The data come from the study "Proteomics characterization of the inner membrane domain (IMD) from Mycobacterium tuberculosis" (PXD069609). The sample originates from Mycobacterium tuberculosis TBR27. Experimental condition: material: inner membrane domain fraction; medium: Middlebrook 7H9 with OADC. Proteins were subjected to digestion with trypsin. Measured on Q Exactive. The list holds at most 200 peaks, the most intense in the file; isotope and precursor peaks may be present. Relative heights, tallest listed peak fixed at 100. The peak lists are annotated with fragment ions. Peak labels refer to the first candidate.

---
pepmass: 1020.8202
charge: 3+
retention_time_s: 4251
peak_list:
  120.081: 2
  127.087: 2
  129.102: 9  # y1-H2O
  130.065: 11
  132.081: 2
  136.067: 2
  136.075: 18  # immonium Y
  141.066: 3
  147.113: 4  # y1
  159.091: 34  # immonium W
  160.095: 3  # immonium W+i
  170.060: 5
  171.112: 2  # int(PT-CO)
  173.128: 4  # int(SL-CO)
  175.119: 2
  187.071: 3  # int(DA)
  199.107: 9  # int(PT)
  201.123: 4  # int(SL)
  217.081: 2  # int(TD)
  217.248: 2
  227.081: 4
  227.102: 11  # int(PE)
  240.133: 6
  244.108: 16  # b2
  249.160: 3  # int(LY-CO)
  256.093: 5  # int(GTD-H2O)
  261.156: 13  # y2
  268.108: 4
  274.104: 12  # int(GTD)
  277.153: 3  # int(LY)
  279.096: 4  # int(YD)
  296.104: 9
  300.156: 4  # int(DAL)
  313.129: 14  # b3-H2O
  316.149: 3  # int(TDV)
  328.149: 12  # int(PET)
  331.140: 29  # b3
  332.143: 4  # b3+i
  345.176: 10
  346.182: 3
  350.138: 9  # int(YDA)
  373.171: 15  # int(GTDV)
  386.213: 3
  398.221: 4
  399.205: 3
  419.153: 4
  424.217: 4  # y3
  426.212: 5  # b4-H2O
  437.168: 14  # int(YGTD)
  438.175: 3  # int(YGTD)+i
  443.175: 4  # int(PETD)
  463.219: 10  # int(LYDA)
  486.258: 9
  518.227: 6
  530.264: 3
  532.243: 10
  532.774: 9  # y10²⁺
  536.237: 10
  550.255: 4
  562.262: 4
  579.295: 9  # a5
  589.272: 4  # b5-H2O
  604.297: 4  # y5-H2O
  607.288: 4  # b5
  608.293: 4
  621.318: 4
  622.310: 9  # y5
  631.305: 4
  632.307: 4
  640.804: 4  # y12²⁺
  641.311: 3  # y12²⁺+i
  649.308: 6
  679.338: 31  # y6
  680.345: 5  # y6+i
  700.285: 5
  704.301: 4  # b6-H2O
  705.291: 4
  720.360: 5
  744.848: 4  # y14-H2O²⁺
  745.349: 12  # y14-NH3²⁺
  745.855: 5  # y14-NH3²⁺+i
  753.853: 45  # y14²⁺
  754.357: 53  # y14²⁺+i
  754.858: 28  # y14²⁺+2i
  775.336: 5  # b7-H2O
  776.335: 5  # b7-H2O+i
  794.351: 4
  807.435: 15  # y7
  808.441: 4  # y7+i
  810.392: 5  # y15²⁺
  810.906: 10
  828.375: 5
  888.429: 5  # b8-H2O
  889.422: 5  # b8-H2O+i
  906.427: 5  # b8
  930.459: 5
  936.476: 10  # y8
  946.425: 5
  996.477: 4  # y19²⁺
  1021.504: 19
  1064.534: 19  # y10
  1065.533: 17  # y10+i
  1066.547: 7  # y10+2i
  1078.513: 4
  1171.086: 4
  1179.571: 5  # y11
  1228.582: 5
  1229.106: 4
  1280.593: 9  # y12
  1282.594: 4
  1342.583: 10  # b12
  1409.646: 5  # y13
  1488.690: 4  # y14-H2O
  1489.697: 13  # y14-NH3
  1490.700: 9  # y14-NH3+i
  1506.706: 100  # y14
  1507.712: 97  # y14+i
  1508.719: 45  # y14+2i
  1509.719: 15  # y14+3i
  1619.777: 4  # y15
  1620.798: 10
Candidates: {"WGSLYDALYGTDVIPETDGAEKGPTYNK": "99%"}
Molecular formula: C138H202N32O47
Mass error: -0.4 ppm
Share of listed intensity explained: 79%
Cleavages seen: 19 of 27
Protein: Malate synthase G (glcB, P9WK17)
Position in protein: 135-162
Taxon: Mycobacterium tuberculosis
Measured neutral mass: 3059.439 Da
Order not fixed by the main ion series: W1-G2, L4-Y5, D6-L8, G10-D12, G19-A20, P24-T25